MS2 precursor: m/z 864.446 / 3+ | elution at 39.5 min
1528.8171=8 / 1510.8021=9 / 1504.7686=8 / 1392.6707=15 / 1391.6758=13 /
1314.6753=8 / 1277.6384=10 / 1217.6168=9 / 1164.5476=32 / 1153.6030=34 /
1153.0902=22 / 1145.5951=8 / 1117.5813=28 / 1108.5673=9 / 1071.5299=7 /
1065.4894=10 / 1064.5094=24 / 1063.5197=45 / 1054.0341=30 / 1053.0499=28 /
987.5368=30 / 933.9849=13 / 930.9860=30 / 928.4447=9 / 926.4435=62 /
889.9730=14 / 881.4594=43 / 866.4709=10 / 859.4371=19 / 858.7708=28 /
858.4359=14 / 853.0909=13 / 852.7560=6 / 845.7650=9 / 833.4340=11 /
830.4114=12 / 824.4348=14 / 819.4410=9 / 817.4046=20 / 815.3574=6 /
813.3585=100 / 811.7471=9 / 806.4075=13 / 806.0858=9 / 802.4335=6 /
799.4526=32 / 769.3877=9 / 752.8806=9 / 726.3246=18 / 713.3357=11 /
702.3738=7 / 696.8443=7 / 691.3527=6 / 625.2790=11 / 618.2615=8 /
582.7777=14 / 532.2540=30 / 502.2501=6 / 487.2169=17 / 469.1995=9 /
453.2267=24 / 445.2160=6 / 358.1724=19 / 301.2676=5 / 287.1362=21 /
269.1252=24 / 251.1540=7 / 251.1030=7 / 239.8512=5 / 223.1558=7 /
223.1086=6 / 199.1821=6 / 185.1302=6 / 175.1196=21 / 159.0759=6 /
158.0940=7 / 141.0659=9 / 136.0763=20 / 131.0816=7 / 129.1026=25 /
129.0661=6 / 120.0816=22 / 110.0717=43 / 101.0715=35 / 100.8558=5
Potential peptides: unidentified

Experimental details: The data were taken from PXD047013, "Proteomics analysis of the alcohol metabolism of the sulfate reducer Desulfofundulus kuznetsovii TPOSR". Source organism: Desulfofundulus sp. TPOSR. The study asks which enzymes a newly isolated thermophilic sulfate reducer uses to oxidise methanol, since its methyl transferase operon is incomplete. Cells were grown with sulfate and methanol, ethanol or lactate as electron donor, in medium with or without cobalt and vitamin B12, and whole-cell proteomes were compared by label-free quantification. Conditions of this sample: strain: TPOSR (DSM 110707); genome: GCF_011393055.1; material: cells; treatment: lactate (20 mM) as electron donor; time: mid-exponential phase. Digestion of the proteins employed trypsin. For these measurements the instrument was Orbitrap Exploris 480 and fragmentation was done by HCD.